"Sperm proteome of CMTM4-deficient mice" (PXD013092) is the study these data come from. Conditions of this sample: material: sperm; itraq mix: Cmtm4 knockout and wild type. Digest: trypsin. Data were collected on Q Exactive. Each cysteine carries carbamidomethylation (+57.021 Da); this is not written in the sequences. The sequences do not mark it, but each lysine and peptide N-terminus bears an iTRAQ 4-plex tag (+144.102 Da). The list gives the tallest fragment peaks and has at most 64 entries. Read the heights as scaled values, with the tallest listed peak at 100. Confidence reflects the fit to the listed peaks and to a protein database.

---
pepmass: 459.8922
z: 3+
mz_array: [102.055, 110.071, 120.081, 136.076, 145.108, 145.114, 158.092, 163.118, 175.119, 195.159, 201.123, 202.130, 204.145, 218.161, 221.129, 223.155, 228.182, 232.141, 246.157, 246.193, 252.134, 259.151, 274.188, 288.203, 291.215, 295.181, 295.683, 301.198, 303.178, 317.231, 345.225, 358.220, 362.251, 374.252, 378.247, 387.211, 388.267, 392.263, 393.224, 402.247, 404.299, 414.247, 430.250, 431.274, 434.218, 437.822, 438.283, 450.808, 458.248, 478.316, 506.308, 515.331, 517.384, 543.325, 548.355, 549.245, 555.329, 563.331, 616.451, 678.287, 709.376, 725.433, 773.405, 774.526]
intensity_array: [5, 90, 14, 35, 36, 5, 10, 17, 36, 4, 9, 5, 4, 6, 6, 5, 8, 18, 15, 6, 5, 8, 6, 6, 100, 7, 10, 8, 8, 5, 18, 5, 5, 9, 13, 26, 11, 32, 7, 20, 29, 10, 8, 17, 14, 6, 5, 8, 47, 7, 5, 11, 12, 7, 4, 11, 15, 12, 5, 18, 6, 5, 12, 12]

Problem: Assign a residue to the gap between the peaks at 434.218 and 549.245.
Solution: Observed 115.027, residue mass 115.027, matched to aspartate (D).

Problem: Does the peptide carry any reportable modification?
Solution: No reportable modification.

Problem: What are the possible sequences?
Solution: TFLGHEDCVR
Estimated confidence: almost certain
Runners-up: none close

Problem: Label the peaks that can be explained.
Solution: Imm-E 102.055, Imm-H 110.071, Imm-F 120.081, whole tag 145.108, y1-17 158.092, y1 175.119, a1 218.161, b1 246.157, y2 274.188, b2 393.224, y3 434.218, a3 478.316, b3 506.308, y4 549.245, b4 563.331, y5 678.287

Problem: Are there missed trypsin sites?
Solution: Zero missed sites.

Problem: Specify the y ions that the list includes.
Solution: y1, y2, y3, y4 and y5.

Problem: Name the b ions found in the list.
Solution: b1, b2, b3 and b4.